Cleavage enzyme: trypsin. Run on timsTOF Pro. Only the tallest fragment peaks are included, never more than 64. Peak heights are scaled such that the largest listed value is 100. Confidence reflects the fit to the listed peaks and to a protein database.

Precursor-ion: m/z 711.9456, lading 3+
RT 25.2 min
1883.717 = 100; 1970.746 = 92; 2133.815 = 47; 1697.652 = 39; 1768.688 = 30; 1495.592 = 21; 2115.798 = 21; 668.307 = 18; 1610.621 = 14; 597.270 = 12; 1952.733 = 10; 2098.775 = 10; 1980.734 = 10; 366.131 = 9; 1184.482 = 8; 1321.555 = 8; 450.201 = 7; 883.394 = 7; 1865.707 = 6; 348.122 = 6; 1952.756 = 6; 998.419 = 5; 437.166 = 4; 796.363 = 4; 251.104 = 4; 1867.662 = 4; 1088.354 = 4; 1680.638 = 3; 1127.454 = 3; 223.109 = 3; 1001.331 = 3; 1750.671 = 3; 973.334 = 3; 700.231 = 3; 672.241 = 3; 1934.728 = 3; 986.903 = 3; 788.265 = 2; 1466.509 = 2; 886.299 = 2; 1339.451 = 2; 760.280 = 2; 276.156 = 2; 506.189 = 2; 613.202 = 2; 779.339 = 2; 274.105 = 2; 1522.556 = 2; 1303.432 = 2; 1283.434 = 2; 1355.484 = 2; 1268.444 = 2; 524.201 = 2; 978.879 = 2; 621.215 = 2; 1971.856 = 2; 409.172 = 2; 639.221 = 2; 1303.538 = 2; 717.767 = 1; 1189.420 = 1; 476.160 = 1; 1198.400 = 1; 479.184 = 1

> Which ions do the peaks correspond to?
y2 +EK (276.156); y3 +C[+71.0371] (450.201); y4 +F (597.270); y5 +A (668.307); y6 +Q (796.363); y7 +S (883.394); y8 +D (998.419); y9 +E (1127.454); y10 +G (1184.482); y11 +H (1321.555); y12 +C[+71.0371] (1495.592); y13 +D (1610.621); y14 +S (1697.652); y15 +A (1768.688); y16 +D (1883.717); y17 +S (1970.746); b2 +YS (251.104); b3 +D (366.131); b4 +A (437.166); b5 +S (524.201); b6 +D (639.221); b13 (1466.509); y6-NH3 (779.339); y11-H2O (1303.538); y14-NH3 (1680.638); y15-H2O (1750.671); y16-H2O (1865.707); y17-H2O (1952.733); b3-H2O (348.122); b5-H2O (506.189); b6-H2O (621.215); b14-H2O 2+ (760.280); a2 (223.109); a4 (409.172); p (2133.815); int(SDA) (274.105)

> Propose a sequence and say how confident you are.
- YSDASDC[+71.0371]HGEDSQAFC[+71.0371]EK	99%

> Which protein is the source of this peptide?
Alpha-2-macroglobulin (A2M, P01023), residues 272 to 289.

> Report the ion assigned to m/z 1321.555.
mz=1321.555; ion=y11; description=the last 11 residues (HGEDSQAFCEK), charge 1+

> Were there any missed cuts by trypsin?
No, none.